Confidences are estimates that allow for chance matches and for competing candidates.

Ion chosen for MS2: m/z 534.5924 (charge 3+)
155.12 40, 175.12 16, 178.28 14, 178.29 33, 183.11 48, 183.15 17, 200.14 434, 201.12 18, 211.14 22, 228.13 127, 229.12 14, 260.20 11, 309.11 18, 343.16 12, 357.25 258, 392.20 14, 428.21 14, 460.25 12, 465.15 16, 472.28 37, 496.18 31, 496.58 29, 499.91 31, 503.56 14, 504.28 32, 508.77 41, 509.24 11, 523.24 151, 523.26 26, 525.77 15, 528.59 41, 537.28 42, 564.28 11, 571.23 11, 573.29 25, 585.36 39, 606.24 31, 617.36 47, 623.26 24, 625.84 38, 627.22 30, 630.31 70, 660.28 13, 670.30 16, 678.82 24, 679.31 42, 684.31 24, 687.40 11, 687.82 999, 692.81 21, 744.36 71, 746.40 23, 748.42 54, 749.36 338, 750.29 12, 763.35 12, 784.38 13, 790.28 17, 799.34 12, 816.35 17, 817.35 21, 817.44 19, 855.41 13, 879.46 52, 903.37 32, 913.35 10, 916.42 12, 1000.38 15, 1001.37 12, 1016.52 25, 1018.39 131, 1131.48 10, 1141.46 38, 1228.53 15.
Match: NIDNEHMYLDPIK
Match probability: 0.99
Precursor error: -0.1 ppm
Intensity explained: 62%
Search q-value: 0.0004
Species: Escherichia coli
Residues the ladder does not order: I12-K13
Ions assigned:
ion	m/z
PI-CO internal	183.15
a2	200.14
ID-CO internal	201.12
PI internal	211.14
b2	228.13
ID internal	229.12
y2	260.20
b3	343.16
y3	357.25
y4	472.28
DNEH internal	496.18
y12^3	496.58
y8^2	508.77
parent-H2O^3	528.59
y9-H2O^2	564.28
y9^2	573.29
y5	585.36
b10^2	623.26
y10^2	630.31
y11-H2O^2	678.82
y11-NH3^2	679.31
y11^2	687.82
y12^2	744.36
y6	748.42
y7	879.46
b8-NH3	1000.38
y8	1016.52

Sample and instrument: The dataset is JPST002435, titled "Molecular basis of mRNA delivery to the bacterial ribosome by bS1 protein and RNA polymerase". The sample was prepared from Escherichia coli. Recorded for this sample: fraction: peptide SEC fraction 11. The protein sample was treated with trypsin for digestion. Instrument used: Orbitrap Fusion Lumos.